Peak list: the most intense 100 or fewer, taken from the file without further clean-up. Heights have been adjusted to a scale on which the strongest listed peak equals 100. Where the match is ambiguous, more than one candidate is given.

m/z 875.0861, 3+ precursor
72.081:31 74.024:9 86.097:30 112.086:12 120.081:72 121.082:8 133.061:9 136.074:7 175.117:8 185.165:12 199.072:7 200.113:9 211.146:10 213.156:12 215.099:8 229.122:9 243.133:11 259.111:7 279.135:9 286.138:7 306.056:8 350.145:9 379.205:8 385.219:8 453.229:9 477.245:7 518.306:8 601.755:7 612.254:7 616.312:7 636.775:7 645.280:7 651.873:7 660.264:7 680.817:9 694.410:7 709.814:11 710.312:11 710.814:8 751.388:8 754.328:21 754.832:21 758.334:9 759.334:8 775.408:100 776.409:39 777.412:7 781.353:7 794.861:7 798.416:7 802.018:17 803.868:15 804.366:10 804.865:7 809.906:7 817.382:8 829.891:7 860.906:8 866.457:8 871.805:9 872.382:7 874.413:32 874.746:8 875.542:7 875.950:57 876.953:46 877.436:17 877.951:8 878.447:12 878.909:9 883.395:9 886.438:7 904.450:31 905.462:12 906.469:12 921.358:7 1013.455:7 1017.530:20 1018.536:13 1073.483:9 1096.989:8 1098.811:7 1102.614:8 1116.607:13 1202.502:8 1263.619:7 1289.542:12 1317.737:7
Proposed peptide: VDASQEQTDVESFAVLEPLADGFR
P(correct): 0.99
Other candidates: n/a
Elemental formula: C114H175N29O42
Calculated mass: 2622.2449 Da
Precursor mass error: -3.2 ppm
Matched intensity: 43%
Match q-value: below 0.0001
Order not shown by the fragments: V1-D2, S4-Q7, T8-V10, F13-A14, P18-D21, G22-F23
Ions assigned: {"775.408": "y7", "120.081": "immonium F", "776.409": "y7 13C", "72.081": "immonium V", "904.450": "y8", "86.097": "immonium L/I", "1017.530": "y9", "1116.607": "y10", "1018.536": "y9 13C", "112.086": "immonium R-NH3", "213.156": "VL internal", "1289.542": "b12", "185.165": "VL-CO internal", "243.133": "LE internal", "1073.483": "b10", "758.334": "b7", "759.334": "b7 13C", "175.117": "y1", "379.205": "y3", "121.082": "immonium F 13C", "215.099": "b2", "1202.502": "b11", "286.138": "b3", "886.438": "y8-H2O", "777.412": "y7 13C2", "612.254": "b6-H2O"}

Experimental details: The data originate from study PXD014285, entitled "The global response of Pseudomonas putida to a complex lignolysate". Species: Pseudomonas putida KT2440. Cell pellet proteins extracted, quantified by BioRad DC assay, reduced, alkylated, trypsin digested; 20 ug peptides analysed on Agilent 1290 UHPLC coupled to 6550 iFunnel Q-TOF. Conditions of this sample: strain: KT2440; material: cell pellet; time: 10 hours. The digest was prepared with trypsin. Instrument = 6550 iFunnel Q-TOF LC/MS.